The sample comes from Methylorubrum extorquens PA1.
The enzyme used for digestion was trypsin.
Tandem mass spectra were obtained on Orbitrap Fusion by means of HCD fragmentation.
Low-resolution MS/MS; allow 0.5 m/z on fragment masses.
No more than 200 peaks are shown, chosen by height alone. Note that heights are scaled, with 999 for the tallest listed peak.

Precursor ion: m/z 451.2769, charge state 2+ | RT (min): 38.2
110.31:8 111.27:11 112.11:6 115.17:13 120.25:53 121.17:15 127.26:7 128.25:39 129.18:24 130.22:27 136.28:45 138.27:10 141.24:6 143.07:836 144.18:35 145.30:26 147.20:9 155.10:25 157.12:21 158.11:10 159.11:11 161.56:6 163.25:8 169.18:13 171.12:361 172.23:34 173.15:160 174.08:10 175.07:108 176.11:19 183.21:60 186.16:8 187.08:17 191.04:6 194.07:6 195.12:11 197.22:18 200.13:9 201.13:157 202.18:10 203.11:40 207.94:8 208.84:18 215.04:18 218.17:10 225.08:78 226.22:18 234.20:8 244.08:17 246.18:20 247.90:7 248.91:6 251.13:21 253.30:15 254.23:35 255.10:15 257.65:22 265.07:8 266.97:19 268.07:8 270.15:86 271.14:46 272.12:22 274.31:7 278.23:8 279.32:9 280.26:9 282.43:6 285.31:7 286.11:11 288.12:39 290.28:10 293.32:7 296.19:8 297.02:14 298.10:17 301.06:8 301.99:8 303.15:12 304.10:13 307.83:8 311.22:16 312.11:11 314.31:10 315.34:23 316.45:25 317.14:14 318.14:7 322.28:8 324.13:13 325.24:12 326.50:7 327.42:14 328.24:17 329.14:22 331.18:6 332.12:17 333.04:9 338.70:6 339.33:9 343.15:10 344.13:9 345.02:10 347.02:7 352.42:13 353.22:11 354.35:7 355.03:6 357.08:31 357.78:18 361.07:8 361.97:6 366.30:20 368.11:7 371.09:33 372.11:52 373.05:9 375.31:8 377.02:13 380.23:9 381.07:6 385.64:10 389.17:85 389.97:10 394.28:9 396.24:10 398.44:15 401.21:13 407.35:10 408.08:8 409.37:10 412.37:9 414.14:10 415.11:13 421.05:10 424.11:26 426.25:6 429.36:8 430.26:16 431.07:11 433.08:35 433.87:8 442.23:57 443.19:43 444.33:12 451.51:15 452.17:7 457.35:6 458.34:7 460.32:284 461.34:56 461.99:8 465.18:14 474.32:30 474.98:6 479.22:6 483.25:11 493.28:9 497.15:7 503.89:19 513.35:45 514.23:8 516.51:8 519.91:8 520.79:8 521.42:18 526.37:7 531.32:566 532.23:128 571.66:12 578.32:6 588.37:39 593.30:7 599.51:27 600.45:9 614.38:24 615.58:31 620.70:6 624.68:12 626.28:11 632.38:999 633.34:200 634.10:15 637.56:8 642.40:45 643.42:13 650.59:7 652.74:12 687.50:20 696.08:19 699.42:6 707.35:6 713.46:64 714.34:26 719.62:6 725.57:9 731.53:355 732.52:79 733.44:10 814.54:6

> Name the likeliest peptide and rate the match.
  GIVTAATLR 99%

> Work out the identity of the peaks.
y1 = 175.07; y2 = 288.12; y3 = 389.17; y4 = 460.32; y5 = 531.32; y6 = 632.38; y7 = 731.53; b2 = 171.12; b3 = 270.15; y1-H2O = 157.12; y7-H2O = 713.46; a2 = 143.07; y3 M+1 = 389.97; y4 M+1 = 461.34; y5 M+1 = 532.23; y6 M+1 = 633.34; y7 M+1 = 732.52

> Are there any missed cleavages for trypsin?
Zero.

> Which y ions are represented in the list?
y1, y2, y3, y4, y5, y6 and y7.